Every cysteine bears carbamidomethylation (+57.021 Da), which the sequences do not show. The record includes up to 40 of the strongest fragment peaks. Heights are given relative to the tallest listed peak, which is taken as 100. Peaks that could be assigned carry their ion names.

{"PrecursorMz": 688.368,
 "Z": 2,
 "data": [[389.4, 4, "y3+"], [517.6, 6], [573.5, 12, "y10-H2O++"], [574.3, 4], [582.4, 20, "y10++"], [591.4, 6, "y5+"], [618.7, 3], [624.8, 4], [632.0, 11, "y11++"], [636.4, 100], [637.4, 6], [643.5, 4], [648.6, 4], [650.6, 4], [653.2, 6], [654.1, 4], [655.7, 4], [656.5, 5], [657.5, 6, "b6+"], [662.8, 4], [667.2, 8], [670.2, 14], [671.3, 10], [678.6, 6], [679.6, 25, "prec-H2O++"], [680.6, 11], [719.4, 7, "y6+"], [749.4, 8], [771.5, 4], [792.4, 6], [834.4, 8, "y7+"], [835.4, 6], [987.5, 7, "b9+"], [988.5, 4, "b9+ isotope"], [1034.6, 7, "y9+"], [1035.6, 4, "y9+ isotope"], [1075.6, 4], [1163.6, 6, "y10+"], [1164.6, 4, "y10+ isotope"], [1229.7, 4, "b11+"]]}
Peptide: IVESIDKSDLEK
Estimated confidence: 99%
Molecular formula: C59H102N14O23 | Share of listed intensity explained: 36% | Bonds covered: 8 of 11 | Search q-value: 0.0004 | Observed mass: 1374.721 Da | Residues whose order the peaks leave open: S4-I5, S8-D9, L10-E11

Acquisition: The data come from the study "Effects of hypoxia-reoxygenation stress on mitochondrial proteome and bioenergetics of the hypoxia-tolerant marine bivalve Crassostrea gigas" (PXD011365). Sample source (organism): Magallana gigas. Conditions of this sample: material: gill mitochondria; extract: phosphoprotein-enriched mitochondrial proteins. The protein sample was treated with trypsin for digestion. Fragments were measured at unit resolution, so match them within 0.5 m/z.